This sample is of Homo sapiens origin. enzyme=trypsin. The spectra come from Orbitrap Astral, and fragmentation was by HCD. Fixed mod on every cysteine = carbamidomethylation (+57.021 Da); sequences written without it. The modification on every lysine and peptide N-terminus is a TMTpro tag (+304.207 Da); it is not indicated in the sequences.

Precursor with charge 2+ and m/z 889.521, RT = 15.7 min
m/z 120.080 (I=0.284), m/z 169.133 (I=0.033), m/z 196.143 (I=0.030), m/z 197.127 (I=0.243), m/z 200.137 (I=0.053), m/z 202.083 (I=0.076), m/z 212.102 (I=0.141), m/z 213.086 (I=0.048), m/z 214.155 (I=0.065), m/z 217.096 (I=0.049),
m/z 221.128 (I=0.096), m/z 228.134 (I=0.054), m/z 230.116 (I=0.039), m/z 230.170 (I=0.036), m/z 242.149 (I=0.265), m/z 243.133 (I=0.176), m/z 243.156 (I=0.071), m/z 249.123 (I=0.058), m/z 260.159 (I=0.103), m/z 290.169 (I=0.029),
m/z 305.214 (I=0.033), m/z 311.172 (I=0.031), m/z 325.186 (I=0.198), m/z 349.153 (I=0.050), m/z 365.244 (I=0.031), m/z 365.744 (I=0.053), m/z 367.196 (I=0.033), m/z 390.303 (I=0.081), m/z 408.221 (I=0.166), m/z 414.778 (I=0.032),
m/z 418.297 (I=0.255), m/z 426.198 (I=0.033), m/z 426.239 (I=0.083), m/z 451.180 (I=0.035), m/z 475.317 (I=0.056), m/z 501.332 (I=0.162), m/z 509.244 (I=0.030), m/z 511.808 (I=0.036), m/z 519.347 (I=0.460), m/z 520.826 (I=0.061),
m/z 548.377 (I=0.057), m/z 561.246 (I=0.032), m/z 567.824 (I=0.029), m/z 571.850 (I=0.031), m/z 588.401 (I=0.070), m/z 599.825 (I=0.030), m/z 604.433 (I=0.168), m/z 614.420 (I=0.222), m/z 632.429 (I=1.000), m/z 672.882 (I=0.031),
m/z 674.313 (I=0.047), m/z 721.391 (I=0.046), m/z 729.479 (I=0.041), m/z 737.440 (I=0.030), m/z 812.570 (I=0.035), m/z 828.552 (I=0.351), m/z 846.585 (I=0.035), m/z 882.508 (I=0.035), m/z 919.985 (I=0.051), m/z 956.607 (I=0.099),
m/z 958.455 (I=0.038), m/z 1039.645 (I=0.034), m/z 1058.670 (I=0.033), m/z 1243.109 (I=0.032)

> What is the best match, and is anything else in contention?
ITIPVQTFSNLQI (very strong, 99%)

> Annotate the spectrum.
Imm-F at 120.08; internal PV-CO at 169.13; internal PV at 197.13; internal VQ-CO at 200.14; internal SN at 202.08; internal TF-CO at 221.13; internal VQ at 228.13; y2-H2O at 242.15; y2-NH3 at 243.13; internal TF at 249.12; y2 at 260.16; cleaved tag at 305.21; internal PVQ at 325.19; internal FSN at 349.15; a1 at 390.30; b1 at 418.30; b2-H2O at 501.33; b2 at 519.35; a3 at 604.43; b3-H2O at 614.42; b3 at 632.43; y6 at 721.39; b4 at 729.48; b5 at 828.55; b6 at 956.61; b7-H2O at 1039.65

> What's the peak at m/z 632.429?
That peak, m/z 632.429, is b3: the first 3 residues (ITI), charge 1+.

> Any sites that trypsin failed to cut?
No missed sites.

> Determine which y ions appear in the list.
y2 and y6.

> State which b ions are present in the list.
b1, b2, b3, b4, b5 and b6.